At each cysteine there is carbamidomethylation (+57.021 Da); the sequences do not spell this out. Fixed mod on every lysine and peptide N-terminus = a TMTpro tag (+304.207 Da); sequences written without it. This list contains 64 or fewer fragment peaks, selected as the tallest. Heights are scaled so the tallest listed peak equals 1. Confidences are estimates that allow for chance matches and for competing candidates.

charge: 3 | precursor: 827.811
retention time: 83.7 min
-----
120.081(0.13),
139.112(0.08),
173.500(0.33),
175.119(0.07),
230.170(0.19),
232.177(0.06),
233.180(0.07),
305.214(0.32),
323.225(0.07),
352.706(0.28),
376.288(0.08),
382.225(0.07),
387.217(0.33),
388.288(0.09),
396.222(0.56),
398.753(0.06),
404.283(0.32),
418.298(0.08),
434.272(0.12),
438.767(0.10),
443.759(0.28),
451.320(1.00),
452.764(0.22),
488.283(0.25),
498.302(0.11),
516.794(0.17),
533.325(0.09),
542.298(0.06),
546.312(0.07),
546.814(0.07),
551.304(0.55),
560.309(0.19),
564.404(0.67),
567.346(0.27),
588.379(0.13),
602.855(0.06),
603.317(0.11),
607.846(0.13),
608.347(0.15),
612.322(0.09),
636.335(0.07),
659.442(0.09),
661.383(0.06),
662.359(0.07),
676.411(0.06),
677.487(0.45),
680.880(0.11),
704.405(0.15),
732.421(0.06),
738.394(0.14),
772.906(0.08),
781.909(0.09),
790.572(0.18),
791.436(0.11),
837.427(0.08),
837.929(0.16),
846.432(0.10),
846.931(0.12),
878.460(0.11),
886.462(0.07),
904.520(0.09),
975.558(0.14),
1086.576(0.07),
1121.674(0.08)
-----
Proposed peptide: VYHSLAGSLQDSEILLK
Conf.: 99%
Calculated monoisotopic mass: 2480.4136 Da
Backbone bonds with an ion: 15 of 16
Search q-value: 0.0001
Observed mass: 2480.411 Da
Order taken from the database: L9-Q10
What each peak is: {"451.320": "y_1", "564.404": "y_2", "396.222": "b_4^2+", "551.304": "b_8-H2O^2+", "677.487": "y_3", "387.217": "b_4-H2O^2+", "305.214": "tag ion", "404.283": "b_1", "352.706": "b_3^2+", "443.759": "b_5-H2O^2+", "567.346": "b_2", "488.283": "b_6^2+", "452.764": "b_5^2+", "560.309": "b_8^2+", "790.572": "y_4", "516.794": "b_7^2+", "608.347": "b_9-H2O^2+ M+1", "704.405": "b_3", "975.558": "b_6", "738.394": "b_11^2+", "607.846": "b_9-H2O^2+", "846.931": "b_13^2+ M+1", "791.436": "b_4", "680.880": "b_10^2+", "846.432": "b_13^2+", "781.909": "b_12^2+", "904.520": "b_5", "376.288": "a_1", "837.427": "b_13-H2O^2+", "1121.674": "y_7", "772.906": "b_12-H2O^2+", "676.411": "a_3"}

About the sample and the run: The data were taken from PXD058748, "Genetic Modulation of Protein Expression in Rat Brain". Sample: Rattus norvegicus. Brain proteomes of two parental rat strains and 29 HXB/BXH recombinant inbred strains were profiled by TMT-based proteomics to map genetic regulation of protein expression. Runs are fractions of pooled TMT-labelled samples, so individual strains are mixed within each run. Conditions of this sample: material: whole brain. The peptides come from proteins digested with trypsin. MS2 spectra: HCD, acquired on Orbitrap Fusion.